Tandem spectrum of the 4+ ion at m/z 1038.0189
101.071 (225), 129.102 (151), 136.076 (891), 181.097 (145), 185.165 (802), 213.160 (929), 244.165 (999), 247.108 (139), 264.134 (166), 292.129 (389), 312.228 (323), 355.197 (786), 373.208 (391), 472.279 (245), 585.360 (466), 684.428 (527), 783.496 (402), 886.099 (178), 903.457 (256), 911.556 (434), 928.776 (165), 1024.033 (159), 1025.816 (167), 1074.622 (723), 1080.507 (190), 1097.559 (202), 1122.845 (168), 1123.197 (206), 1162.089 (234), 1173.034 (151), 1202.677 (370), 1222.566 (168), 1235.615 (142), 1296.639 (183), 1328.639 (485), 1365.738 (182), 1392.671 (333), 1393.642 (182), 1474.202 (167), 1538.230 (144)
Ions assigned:
ion	m/z
y2 +PK	244.165
y3 +E	373.208
y4 +V	472.279
y5 +L	585.360
y6 +V	684.428
y7 +V	783.496
y8 +Q	911.556
y9 +Y	1074.622
y10 +Q	1202.677
y11 +Y	1365.738
b2 +VL	213.160
b3 +V	312.228
b15²⁺	903.457
b17²⁺ +QL	1024.033
b18²⁺ +F	1097.559
b19²⁺ +E	1162.089
b20²⁺ +M(ox)	1235.615
b22²⁺ +AD	1328.639
b22³⁺	886.099
b23²⁺ +Q	1392.671
b23³⁺	928.776
b24²⁺ +Y	1474.202
b25²⁺ +Q	1538.230
b25³⁺	1025.816
b27³⁺ +YQ	1122.845
y1-H2O	129.102
y3-H2O	355.197
a2	185.165
int QY-CO	264.134
int QY	292.129
imm(Q)	101.071
imm(Y)	136.076
Putative peptide: VLVLDDTNHERERLDQLFEM(ox)ADQYQYQVVLVEPK (99%)
Chemical formula: C183H286N48O60S
Theoretical neutral mass: 4148.0525 Da
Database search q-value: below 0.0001
Protein's organism: Mus musculus
Precursor neutral mass: 4148.046 Da

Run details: Sample source (organism): Mus musculus. Conditions of this sample: genotype: wild type; material: forebrain; extract: integral membrane fraction (carbonate-extracted); time: adult. Proteins were digested with trypsin.